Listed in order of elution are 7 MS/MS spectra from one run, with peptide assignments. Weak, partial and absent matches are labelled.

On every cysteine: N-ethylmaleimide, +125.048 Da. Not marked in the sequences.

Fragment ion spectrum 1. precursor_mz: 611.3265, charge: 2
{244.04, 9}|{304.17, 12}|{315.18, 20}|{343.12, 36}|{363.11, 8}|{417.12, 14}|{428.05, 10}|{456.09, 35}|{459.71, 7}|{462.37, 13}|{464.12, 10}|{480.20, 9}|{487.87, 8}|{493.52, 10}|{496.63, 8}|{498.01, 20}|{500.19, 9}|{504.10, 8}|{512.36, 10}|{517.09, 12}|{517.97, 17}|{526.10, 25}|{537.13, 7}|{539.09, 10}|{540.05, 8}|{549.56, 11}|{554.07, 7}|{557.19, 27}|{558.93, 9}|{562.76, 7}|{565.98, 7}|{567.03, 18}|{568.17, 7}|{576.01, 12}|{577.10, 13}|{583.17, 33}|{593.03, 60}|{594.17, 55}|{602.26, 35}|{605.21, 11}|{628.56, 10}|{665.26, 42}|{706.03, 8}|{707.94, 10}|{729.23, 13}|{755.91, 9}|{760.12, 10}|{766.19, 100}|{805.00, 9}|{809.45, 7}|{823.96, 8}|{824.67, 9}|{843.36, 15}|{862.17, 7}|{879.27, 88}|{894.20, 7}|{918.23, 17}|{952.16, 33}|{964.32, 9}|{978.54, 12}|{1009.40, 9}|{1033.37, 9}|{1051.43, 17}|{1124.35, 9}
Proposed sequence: N[+0.9840]GAVITFTLER (95%)
PTMs: deamidation on N1
Backbone bonds with an ion: 8 of 10
Assigned peaks:
{244.04, 9} = b3+|{304.17, 12} = y2+|{315.18, 20} = a4+|{343.12, 36} = b4+|{363.11, 8} = ?|{417.12, 14} = y3+|{428.05, 10} = ?|{456.09, 35} = b5+|{459.71, 7} = ?|{462.37, 13} = ?|{464.12, 10} = ?|{480.20, 9} = ?|{487.87, 8} = ?|{493.52, 10} = ?|{496.63, 8} = ?|{498.01, 20} = ?|{500.19, 9} = y4-H2O+|{504.10, 8} = ?|{512.36, 10} = ?|{517.09, 12} = ?|{517.97, 17} = y4+|{526.10, 25} = ?|{537.13, 7} = ?|{539.09, 10} = b6-H2O+|{540.05, 8} = ?|{549.56, 11} = ?|{554.07, 7} = y10++|{557.19, 27} = b6+|{558.93, 9} = ?|{562.76, 7} = ?|{565.98, 7} = ?|{567.03, 18} = ?|{568.17, 7} = ?|{576.01, 12} = ?|{577.10, 13} = ?|{583.17, 33} = ?|{593.03, 60} = ?|{594.17, 55} = ?|{602.26, 35} = precursor-H2O++|{605.21, 11} = ?|{628.56, 10} = ?|{665.26, 42} = y5+|{706.03, 8} = ?|{707.94, 10} = ?|{729.23, 13} = ?|{755.91, 9} = ?|{760.12, 10} = ?|{766.19, 100} = y6+|{805.00, 9} = ?|{809.45, 7} = ?|{823.96, 8} = ?|{824.67, 9} = ?|{843.36, 15} = ?|{862.17, 7} = y7-NH3+|{879.27, 88} = y7+|{894.20, 7} = ?|{918.23, 17} = b9+|{952.16, 33} = ?|{964.32, 9} = ?|{978.54, 12} = y8+|{1009.40, 9} = ?|{1033.37, 9} = ?|{1051.43, 17} = ?|{1124.35, 9} = ?

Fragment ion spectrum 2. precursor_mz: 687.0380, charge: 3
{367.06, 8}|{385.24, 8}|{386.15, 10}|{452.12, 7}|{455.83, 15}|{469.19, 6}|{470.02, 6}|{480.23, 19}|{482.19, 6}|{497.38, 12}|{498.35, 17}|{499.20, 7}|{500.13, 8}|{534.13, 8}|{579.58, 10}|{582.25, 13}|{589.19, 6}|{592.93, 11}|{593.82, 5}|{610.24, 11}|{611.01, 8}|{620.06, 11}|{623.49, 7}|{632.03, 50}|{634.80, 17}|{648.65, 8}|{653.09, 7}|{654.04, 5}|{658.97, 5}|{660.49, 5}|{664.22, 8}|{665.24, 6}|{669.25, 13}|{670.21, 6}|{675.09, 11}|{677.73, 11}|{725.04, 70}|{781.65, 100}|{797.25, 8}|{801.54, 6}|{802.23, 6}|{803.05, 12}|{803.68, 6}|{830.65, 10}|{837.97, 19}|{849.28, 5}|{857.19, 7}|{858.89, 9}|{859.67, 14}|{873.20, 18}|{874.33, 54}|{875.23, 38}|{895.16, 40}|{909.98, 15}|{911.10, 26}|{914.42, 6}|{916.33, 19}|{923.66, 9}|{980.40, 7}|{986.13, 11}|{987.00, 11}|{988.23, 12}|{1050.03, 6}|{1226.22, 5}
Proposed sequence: VGINLLADPVGVPSDHIEGR as its M+1 isotope (98%)
PTMs: none
Backbone bonds with an ion: 7 of 19
Assigned peaks:
{367.06, 8} = ?|{385.24, 8} = ?|{386.15, 10} = ?|{452.12, 7} = ?|{455.83, 15} = y8++|{469.19, 6} = ?|{470.02, 6} = ?|{480.23, 19} = b5-NH3+|{482.19, 6} = ?|{497.38, 12} = b5+|{498.35, 17} = ?|{499.20, 7} = ?|{500.13, 8} = ?|{534.13, 8} = ?|{579.58, 10} = ?|{582.25, 13} = ?|{589.19, 6} = ?|{592.93, 11} = ?|{593.82, 5} = ?|{610.24, 11} = b6+|{611.01, 8} = ?|{620.06, 11} = ?|{623.49, 7} = ?|{632.03, 50} = y12++|{634.80, 17} = y18+++|{648.65, 8} = ?|{653.09, 7} = ?|{654.04, 5} = ?|{658.97, 5} = ?|{660.49, 5} = ?|{664.22, 8} = ?|{665.24, 6} = ?|{669.25, 13} = ?|{670.21, 6} = ?|{675.09, 11} = ?|{677.73, 11} = ?|{725.04, 70} = y14++|{781.65, 100} = y15++|{797.25, 8} = ?|{801.54, 6} = ?|{802.23, 6} = ?|{803.05, 12} = ?|{803.68, 6} = ?|{830.65, 10} = ?|{837.97, 19} = y16++|{849.28, 5} = ?|{857.19, 7} = ?|{858.89, 9} = ?|{859.67, 14} = ?|{873.20, 18} = ?|{874.33, 54} = ?|{875.23, 38} = ?|{895.16, 40} = y17++|{909.98, 15} = ?|{911.10, 26} = ?|{914.42, 6} = ?|{916.33, 19} = ?|{923.66, 9} = ?|{980.40, 7} = ?|{986.13, 11} = ?|{987.00, 11} = ?|{988.23, 12} = ?|{1050.03, 6} = ?|{1226.22, 5} = ?

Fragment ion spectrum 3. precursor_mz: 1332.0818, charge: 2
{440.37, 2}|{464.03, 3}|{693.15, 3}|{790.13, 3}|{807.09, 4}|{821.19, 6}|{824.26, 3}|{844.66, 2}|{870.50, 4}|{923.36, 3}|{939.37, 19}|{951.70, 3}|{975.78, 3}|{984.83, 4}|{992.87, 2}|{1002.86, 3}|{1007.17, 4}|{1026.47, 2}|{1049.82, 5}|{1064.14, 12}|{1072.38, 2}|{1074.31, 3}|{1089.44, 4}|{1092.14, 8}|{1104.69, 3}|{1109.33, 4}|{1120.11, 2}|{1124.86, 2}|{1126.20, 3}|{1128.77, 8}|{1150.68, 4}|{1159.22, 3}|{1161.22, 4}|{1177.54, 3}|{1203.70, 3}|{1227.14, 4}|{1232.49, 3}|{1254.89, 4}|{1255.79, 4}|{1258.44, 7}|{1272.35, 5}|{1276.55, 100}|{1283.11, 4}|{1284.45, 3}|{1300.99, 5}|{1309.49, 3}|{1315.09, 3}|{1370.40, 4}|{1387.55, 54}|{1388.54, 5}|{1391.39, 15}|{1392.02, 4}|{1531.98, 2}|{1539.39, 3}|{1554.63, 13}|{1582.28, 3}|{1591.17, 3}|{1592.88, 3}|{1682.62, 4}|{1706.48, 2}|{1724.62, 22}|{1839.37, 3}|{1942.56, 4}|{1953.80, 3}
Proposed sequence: PEGAIQNNDGLYDPDCDEQGLFK (90%)
PTMs: only the fixed ones
Backbone bonds with an ion: 8 of 22
From protein: Epithelial cell adhesion molecule (Epcam, Q99JW5)
Assigned peaks:
{440.37, 2} = ?|{464.03, 3} = ?|{693.15, 3} = b7-NH3+|{790.13, 3} = ?|{807.09, 4} = ?|{821.19, 6} = ?|{824.26, 3} = b8+|{844.66, 2} = ?|{870.50, 4} = ?|{923.36, 3} = ?|{939.37, 19} = b9+|{951.70, 3} = ?|{975.78, 3} = ?|{984.83, 4} = ?|{992.87, 2} = ?|{1002.86, 3} = ?|{1007.17, 4} = ?|{1026.47, 2} = ?|{1049.82, 5} = ?|{1064.14, 12} = y8+|{1072.38, 2} = ?|{1074.31, 3} = ?|{1089.44, 4} = ?|{1092.14, 8} = ?|{1104.69, 3} = ?|{1109.33, 4} = b11+|{1120.11, 2} = ?|{1124.86, 2} = ?|{1126.20, 3} = ?|{1128.77, 8} = ?|{1150.68, 4} = ?|{1159.22, 3} = ?|{1161.22, 4} = ?|{1177.54, 3} = ?|{1203.70, 3} = ?|{1227.14, 4} = ?|{1232.49, 3} = ?|{1254.89, 4} = ?|{1255.79, 4} = ?|{1258.44, 7} = y10-H2O+|{1272.35, 5} = b12+|{1276.55, 100} = y10+|{1283.11, 4} = ?|{1284.45, 3} = ?|{1300.99, 5} = ?|{1309.49, 3} = ?|{1315.09, 3} = ?|{1370.40, 4} = b13-NH3+|{1387.55, 54} = b13+|{1388.54, 5} = b13+ 13C|{1391.39, 15} = y11+|{1392.02, 4} = ?|{1531.98, 2} = ?|{1539.39, 3} = ?|{1554.63, 13} = y12+|{1582.28, 3} = ?|{1591.17, 3} = ?|{1592.88, 3} = ?|{1682.62, 4} = ?|{1706.48, 2} = ?|{1724.62, 22} = y14+|{1839.37, 3} = ?|{1942.56, 4} = b17+|{1953.80, 3} = y16+

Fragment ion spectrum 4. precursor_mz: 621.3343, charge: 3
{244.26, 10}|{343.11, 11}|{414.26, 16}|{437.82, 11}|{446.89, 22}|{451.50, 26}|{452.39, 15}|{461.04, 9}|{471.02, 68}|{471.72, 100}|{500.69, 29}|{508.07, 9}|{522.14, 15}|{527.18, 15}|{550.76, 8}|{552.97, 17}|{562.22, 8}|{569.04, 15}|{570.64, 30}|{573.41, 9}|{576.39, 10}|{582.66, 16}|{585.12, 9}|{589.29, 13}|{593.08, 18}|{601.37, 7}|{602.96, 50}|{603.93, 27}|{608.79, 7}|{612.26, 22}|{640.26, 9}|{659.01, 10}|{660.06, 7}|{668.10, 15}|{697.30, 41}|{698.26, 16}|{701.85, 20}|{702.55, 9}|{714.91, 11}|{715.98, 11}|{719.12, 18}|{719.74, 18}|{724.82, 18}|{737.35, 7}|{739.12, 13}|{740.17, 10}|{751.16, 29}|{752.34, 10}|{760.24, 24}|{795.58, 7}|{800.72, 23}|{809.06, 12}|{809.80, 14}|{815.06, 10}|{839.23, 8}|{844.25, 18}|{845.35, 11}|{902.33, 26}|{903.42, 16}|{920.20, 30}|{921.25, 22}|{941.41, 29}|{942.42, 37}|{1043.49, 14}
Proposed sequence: EDLRENYPFGLLAVPK as its M+1 isotope (99%)
PTMs: none
Backbone bonds with an ion: 9 of 15
Assigned peaks:
{244.26, 10} = ?|{343.11, 11} = y3+|{414.26, 16} = y4+|{437.82, 11} = ?|{446.89, 22} = ?|{451.50, 26} = ?|{452.39, 15} = ?|{461.04, 9} = ?|{471.02, 68} = ?|{471.72, 100} = y9++|{500.69, 29} = ?|{508.07, 9} = ?|{522.14, 15} = ?|{527.18, 15} = y5+|{550.76, 8} = ?|{552.97, 17} = y10++|{562.22, 8} = ?|{569.04, 15} = ?|{570.64, 30} = ?|{573.41, 9} = ?|{576.39, 10} = ?|{582.66, 16} = b9++|{585.12, 9} = ?|{589.29, 13} = ?|{593.08, 18} = ?|{601.37, 7} = ?|{602.96, 50} = ?|{603.93, 27} = ?|{608.79, 7} = ?|{612.26, 22} = ?|{640.26, 9} = y6+|{659.01, 10} = ?|{660.06, 7} = ?|{668.10, 15} = ?|{697.30, 41} = y7+|{698.26, 16} = y7+ 13C|{701.85, 20} = ?|{702.55, 9} = ?|{714.91, 11} = ?|{715.98, 11} = ?|{719.12, 18} = ?|{719.74, 18} = ?|{724.82, 18} = ?|{737.35, 7} = ?|{739.12, 13} = b6-H2O+|{740.17, 10} = ?|{751.16, 29} = ?|{752.34, 10} = ?|{760.24, 24} = ?|{795.58, 7} = ?|{800.72, 23} = ?|{809.06, 12} = y14++|{809.80, 14} = ?|{815.06, 10} = ?|{839.23, 8} = ?|{844.25, 18} = y8+|{845.35, 11} = y8+ 13C|{902.33, 26} = b7-H2O+|{903.42, 16} = b7-H2O+ 13C|{920.20, 30} = b7+|{921.25, 22} = b7+ 13C|{941.41, 29} = y9+|{942.42, 37} = ?|{1043.49, 14} = ?

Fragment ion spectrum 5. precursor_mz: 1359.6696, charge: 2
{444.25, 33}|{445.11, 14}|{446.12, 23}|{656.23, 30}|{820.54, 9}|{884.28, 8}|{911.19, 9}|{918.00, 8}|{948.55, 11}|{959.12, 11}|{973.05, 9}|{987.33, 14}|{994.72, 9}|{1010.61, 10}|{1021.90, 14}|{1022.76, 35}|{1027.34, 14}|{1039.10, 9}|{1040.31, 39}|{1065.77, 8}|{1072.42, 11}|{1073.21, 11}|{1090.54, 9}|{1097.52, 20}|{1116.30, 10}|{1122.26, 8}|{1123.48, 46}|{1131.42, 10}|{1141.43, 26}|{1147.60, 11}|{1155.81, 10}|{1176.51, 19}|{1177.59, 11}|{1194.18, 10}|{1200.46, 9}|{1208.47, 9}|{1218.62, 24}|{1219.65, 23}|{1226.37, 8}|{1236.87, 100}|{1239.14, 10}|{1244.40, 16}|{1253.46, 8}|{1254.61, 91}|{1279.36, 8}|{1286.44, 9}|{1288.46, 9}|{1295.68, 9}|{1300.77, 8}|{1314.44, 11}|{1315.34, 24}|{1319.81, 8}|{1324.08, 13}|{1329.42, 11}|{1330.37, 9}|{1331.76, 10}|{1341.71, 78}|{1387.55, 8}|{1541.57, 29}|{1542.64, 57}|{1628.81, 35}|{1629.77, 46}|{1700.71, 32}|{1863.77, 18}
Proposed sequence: not identified

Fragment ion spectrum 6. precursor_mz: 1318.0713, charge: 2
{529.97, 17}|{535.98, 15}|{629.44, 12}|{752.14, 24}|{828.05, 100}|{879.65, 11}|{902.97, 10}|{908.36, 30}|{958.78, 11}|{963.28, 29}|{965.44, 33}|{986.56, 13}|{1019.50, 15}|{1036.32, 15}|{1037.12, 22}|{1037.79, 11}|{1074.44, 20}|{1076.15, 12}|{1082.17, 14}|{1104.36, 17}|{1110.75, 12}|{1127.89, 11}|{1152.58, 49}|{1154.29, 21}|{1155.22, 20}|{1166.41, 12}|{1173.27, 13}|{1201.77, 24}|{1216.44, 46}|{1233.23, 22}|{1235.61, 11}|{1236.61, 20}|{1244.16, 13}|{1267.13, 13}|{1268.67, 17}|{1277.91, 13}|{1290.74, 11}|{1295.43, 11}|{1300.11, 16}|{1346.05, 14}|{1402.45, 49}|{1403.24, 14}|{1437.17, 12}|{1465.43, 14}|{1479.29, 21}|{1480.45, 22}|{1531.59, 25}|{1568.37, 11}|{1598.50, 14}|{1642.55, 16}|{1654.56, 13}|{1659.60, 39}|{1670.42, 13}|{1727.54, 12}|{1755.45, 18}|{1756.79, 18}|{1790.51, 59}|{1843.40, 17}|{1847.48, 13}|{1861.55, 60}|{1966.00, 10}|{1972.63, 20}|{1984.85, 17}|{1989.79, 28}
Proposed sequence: QATDMVQAMQESYDEGVTDEFIK (90%)
PTMs: none
Backbone bonds with an ion: 12 of 22
Assigned peaks:
{529.97, 17} = b5-NH3+|{535.98, 15} = y4+|{629.44, 12} = ?|{752.14, 24} = y6+|{828.05, 100} = b8-NH3+|{879.65, 11} = ?|{902.97, 10} = ?|{908.36, 30} = y8+|{958.78, 11} = ?|{963.28, 29} = ?|{965.44, 33} = ?|{986.56, 13} = ?|{1019.50, 15} = ?|{1036.32, 15} = ?|{1037.12, 22} = y9+|{1037.79, 11} = ?|{1074.44, 20} = ?|{1076.15, 12} = ?|{1082.17, 14} = ?|{1104.36, 17} = b10+|{1110.75, 12} = ?|{1127.89, 11} = ?|{1152.58, 49} = y10+|{1154.29, 21} = ?|{1155.22, 20} = ?|{1166.41, 12} = ?|{1173.27, 13} = ?|{1201.77, 24} = ?|{1216.44, 46} = ?|{1233.23, 22} = b11+|{1235.61, 11} = ?|{1236.61, 20} = ?|{1244.16, 13} = ?|{1267.13, 13} = ?|{1268.67, 17} = ?|{1277.91, 13} = ?|{1290.74, 11} = ?|{1295.43, 11} = ?|{1300.11, 16} = ?|{1346.05, 14} = ?|{1402.45, 49} = y12+|{1403.24, 14} = ?|{1437.17, 12} = ?|{1465.43, 14} = b13-H2O+|{1479.29, 21} = ?|{1480.45, 22} = ?|{1531.59, 25} = y13+|{1568.37, 11} = ?|{1598.50, 14} = b14+|{1642.55, 16} = y14-NH3+|{1654.56, 13} = ?|{1659.60, 39} = y14+|{1670.42, 13} = ?|{1727.54, 12} = b15+|{1755.45, 18} = ?|{1756.79, 18} = ?|{1790.51, 59} = y15+|{1843.40, 17} = ?|{1847.48, 13} = ?|{1861.55, 60} = y16+|{1966.00, 10} = ?|{1972.63, 20} = y17-NH3+|{1984.85, 17} = b18+|{1989.79, 28} = y17+

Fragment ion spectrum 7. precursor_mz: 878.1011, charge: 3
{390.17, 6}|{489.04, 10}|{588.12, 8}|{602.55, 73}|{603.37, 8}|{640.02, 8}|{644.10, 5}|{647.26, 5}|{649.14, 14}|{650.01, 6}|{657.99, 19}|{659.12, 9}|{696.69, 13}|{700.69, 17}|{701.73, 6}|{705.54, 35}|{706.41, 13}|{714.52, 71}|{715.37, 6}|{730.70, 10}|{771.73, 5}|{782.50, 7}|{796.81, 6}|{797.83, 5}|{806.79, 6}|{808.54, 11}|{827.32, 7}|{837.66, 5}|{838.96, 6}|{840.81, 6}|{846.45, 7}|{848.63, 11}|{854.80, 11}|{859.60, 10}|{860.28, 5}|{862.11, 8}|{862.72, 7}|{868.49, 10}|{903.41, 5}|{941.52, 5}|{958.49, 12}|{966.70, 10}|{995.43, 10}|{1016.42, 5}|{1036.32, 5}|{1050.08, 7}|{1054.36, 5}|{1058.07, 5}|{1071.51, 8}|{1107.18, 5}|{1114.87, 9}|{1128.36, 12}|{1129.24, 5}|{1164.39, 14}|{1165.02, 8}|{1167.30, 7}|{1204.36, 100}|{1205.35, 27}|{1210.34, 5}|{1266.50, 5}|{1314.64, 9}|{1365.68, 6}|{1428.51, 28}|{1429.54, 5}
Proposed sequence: GSN[+0.9840]HSLELGSGQFIPGFEEQLVGTK (65%); else GSNHSLELGSGQ[+0.9840]FIPGFEEQLVGTK (5%)
The site of the modification is ambiguous.
Assigned peaks (best match):
{390.17, 6} = ?|{489.04, 10} = ?|{588.12, 8} = ?|{602.55, 73} = ?|{603.37, 8} = ?|{640.02, 8} = ?|{644.10, 5} = ?|{647.26, 5} = ?|{649.14, 14} = ?|{650.01, 6} = ?|{657.99, 19} = ?|{659.12, 9} = ?|{696.69, 13} = ?|{700.69, 17} = ?|{701.73, 6} = ?|{705.54, 35} = ?|{706.41, 13} = ?|{714.52, 71} = b14++|{715.37, 6} = ?|{730.70, 10} = ?|{771.73, 5} = ?|{782.50, 7} = ?|{796.81, 6} = ?|{797.83, 5} = ?|{806.79, 6} = ?|{808.54, 11} = ?|{827.32, 7} = ?|{837.66, 5} = ?|{838.96, 6} = ?|{840.81, 6} = ?|{846.45, 7} = ?|{848.63, 11} = ?|{854.80, 11} = ?|{859.60, 10} = ?|{860.28, 5} = ?|{862.11, 8} = ?|{862.72, 7} = ?|{868.49, 10} = ?|{903.41, 5} = y8+|{941.52, 5} = ?|{958.49, 12} = ?|{966.70, 10} = ?|{995.43, 10} = ?|{1016.42, 5} = ?|{1036.32, 5} = ?|{1050.08, 7} = ?|{1054.36, 5} = ?|{1058.07, 5} = ?|{1071.51, 8} = ?|{1107.18, 5} = ?|{1114.87, 9} = b21++|{1128.36, 12} = ?|{1129.24, 5} = ?|{1164.39, 14} = b22++|{1165.02, 8} = ?|{1167.30, 7} = ?|{1204.36, 100} = y11+|{1205.35, 27} = y11+ 13C|{1210.34, 5} = ?|{1266.50, 5} = ?|{1314.64, 9} = ?|{1365.68, 6} = ?|{1428.51, 28} = b14+|{1429.54, 5} = b14+ 13C

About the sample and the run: The proteins were cleaved with trypsin. MS2 spectra: CID, acquired on Orbitrap Fusion Lumos. Fragment masses are of low resolution, good to about 0.5 m/z.